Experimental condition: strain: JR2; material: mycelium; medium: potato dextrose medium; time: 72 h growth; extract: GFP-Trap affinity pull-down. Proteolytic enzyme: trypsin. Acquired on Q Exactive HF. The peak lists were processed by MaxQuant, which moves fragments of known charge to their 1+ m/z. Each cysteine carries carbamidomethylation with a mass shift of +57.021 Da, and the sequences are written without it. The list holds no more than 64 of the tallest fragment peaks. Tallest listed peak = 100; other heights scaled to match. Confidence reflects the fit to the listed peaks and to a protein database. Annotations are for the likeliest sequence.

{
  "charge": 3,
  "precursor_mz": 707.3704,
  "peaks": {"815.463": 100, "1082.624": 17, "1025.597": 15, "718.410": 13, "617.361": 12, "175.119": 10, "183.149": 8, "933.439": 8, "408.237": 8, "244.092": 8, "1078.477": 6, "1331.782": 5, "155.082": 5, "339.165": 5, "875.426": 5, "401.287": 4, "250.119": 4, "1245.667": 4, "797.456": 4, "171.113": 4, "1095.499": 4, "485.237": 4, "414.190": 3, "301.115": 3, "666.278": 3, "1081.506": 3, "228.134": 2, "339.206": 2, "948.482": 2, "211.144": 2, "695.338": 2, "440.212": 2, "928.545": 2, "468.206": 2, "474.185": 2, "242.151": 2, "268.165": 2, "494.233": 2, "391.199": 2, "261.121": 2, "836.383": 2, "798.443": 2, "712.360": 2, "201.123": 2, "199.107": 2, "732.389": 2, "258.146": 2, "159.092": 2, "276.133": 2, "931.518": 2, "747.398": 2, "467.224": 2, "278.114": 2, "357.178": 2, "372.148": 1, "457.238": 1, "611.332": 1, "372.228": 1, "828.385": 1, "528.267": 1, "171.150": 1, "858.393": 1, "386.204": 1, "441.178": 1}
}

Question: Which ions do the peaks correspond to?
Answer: 175.119 (y1); 401.287 (y3); 617.361 (y5); 718.410 (y6); 815.463 (y7); 408.237 (y7++); 928.545 (y8); 1025.597 (y9); 1082.624 (y10); 1245.667 (y11); 244.092 (b3); 372.148 (b4); 485.237 (b5); 712.360 (b7); 875.426 (b8); 1095.499 (b10); 797.456 (y7-H2O); 798.443 (y7-NH3); 467.224 (b5-H2O); 468.206 (b5-NH3); 695.338 (b7-NH3); 858.393 (b8-NH3); 1078.477 (b10-NH3); 457.238 (a5); 155.082 (int. GP); 171.113 (int. PT-CO); 183.149 (int. PL-CO); 199.107 (int. PT); 211.144 (int. PL); 228.134 (int. LN); 242.151 (int. QI); 250.119 (int. NY-CO); 268.165 (int. GPL); 278.114 (int. NY); 301.115 (int. GDQ); 357.178 (int. DQI); 391.199 (int. LNY); 441.178 (int. NYY); 528.267 (int. PTSEL)

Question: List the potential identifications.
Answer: AGDQILNYYGPLPTSELLR
Confidence: high, 99%
Not ruled out: none in contention

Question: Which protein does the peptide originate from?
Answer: SET domain-containing protein (VDGE_04986, A0A444RTG2), residues 262 to 280 (not unique: other genes encoding it, 1).

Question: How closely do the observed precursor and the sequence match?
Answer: Compared with the calculated m/z (707.3723), the error amounts to -2.6 ppm.

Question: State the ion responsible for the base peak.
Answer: m/z 815.463 is identified as y7, representing the last 7 residues (PTSELLR), charge 1+.

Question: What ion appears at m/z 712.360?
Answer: The identity of the m/z 712.360 peak is b7: the first 7 residues (AGDQILN), charge 1+.